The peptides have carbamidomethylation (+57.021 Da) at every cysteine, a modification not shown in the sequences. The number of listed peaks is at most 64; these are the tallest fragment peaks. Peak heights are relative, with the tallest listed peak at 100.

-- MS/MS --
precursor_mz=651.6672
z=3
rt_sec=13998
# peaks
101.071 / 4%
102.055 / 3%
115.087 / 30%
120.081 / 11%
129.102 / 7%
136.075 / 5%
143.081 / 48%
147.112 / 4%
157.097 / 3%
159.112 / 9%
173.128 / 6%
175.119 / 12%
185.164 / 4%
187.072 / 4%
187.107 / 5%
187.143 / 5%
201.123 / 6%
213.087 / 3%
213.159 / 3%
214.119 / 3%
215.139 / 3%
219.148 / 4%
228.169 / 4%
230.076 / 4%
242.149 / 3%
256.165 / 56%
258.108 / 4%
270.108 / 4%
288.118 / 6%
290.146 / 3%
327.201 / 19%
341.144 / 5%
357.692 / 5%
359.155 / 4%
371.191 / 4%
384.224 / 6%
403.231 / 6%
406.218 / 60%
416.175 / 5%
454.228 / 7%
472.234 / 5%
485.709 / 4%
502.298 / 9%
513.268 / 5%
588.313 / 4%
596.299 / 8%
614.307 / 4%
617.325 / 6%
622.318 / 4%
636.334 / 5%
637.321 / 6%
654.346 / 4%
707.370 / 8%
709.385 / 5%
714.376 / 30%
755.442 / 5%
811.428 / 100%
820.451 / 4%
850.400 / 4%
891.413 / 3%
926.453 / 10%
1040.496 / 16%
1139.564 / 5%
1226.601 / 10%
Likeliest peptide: [Carbamyl]-VLAGETLSVNDPPDVLDR, almost certain, 99%
Theoretical neutral mass: 1951.9851 Da
Precursor mass error: -2.7 ppm
Intensity explained: 85%
From protein: Interleukin enhancer-binding factor 3 (ILF3, Q12906)
Location: 183-200
Species: Homo sapiens
Labelled peaks: 175.119 (y1), 290.146 (y2), 403.231 (y3), 502.298 (y4), 617.325 (y5), 714.376 (y6), 357.692 (y6 2+), 811.428 (y7), 406.218 (y7 2+), 926.453 (y8), 1040.496 (y9), 1139.564 (y10), 1226.601 (y11), 143.081 (b1), 256.165 (b2), 327.201 (b3), 384.224 (b4), 513.268 (b5), 614.307 (b6), 596.299 (b6-H2O), 709.385 (b7-H2O), 115.087 (a1), 228.169 (a2), 159.112 (int SV-CO), 173.128 (int LS-CO), 185.164 (int VL-CO), 187.072 (int GE), 187.107 (int SV), 187.143 (int TL-CO), 201.123 (int LS), 213.087 (int DP), 213.159 (int VL), 214.119 (int VN), 215.139 (int TL), 230.076 (int ND), 242.149 (int LAG), 258.108 (int AGE), 270.108 (int GET-H2O), 288.118 (int GET), 359.155 (int AGET), 371.191 (int LAGE), 416.175 (int SVND), 637.321 (int PPDVLD), 102.055 (imm E)

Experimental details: Species: Homo sapiens. Conditions of this sample: material: cell line; strain: 59M. Protease used: trypsin. Precursors were fragmented using HCD.